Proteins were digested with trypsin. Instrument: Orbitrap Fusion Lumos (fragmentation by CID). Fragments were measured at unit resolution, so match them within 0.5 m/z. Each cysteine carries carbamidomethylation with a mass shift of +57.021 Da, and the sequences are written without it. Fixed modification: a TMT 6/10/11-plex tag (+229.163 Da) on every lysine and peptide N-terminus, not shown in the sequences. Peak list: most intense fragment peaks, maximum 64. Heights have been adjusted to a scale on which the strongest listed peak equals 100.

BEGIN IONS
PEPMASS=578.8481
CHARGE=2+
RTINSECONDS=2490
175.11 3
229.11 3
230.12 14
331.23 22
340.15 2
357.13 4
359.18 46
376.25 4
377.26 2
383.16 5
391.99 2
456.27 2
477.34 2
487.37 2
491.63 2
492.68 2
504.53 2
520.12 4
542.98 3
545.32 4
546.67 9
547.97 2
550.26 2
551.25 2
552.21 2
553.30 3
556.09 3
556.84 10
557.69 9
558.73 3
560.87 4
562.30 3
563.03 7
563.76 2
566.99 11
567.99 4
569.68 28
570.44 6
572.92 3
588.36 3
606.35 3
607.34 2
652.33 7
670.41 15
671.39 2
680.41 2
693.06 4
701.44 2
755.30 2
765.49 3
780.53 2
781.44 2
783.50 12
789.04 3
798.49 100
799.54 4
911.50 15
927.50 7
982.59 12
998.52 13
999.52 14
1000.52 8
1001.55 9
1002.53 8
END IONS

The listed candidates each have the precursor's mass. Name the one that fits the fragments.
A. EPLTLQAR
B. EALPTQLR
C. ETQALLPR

Selected: A, EPLTLQAR. Matched b and y ion counts: 12 for A, 5 for B and 6 for C.

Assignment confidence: high
Annotated peaks: {"y(1)": 175.11, "y(4)": 487.37, "y(5)": 588.36, "y(7)": 798.49, "b(1)": 359.18, "b(2)": 456.27, "b(4)": 670.41, "b(5)": 783.50, "b(6)": 911.50, "b(7)": 982.59, "y(2)-NH3": 229.11, "y(3)-NH3": 357.13, "y(7)-H2O": 780.53, "y(7)-NH3": 781.44, "b(4)-H2O": 652.33, "b(5)-H2O": 765.49, "a(1)": 331.23, "precursor-H2O²⁺": 569.68, "b(4) isotope": 671.39, "y(7) isotope": 799.54}